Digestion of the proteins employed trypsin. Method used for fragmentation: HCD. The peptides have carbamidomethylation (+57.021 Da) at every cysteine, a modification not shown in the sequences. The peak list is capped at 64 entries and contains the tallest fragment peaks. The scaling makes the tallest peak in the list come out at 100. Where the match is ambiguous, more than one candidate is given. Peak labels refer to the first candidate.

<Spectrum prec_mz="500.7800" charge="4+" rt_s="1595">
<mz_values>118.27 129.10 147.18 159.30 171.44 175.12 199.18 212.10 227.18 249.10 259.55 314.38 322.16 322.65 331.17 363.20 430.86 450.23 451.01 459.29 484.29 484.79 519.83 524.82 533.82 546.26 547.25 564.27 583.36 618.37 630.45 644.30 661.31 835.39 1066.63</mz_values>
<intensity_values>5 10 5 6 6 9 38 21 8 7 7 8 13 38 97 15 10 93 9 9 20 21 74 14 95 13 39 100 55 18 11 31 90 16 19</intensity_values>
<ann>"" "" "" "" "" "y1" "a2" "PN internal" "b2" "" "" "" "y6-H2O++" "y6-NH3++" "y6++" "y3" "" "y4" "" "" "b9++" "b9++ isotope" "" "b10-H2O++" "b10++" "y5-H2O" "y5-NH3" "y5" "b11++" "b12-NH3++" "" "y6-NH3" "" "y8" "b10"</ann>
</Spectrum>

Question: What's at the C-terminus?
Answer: Arginine [R].

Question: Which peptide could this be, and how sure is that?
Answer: ILKRPTSNGVVSSPNSTSR (prob. 99%)

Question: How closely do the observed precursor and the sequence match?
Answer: The expected m/z is 500.7775, making the error +4.9 ppm.